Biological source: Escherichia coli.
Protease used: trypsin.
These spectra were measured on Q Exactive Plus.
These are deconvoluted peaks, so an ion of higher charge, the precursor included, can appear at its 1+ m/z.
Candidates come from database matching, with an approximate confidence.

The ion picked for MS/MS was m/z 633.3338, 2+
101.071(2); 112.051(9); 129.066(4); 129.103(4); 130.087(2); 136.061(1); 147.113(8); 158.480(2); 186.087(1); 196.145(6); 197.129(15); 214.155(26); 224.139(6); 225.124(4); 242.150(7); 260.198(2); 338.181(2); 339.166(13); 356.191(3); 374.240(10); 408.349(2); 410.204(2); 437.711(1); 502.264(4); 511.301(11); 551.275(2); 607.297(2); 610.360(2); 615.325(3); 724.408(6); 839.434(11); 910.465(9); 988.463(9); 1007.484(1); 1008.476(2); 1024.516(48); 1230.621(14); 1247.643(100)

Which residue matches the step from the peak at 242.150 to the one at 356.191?
Gap: 114.041 | Match: asparagine (N) | Residue mass: 114.043

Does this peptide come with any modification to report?
None.

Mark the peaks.
101.07: a1, 129.10: y1-H2O, 130.09: y1-NH3, 147.11: y1, 186.09: internal NA, 214.16: a2, 224.14: b2-H2O, 225.12: b2-NH3, 242.15: b2, 260.20: y2, 338.18: b3-H2O, 339.17: b3-NH3, 356.19: b3, 374.24: y3, 410.20: b4-NH3, 437.71: b8-H2O++, 511.30: y4, 551.28: b10-H2O++, 610.36: y5, 724.41: y6, 839.43: y7, 910.47: y8, 988.46: b9-H2O, 1007.48: y9-NH3, 1024.52: y9

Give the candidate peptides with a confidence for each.
QINADNVHNLK
Match confidence: 99%

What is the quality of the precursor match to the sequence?
The expected m/z is 633.3335, making the error +0.5 ppm.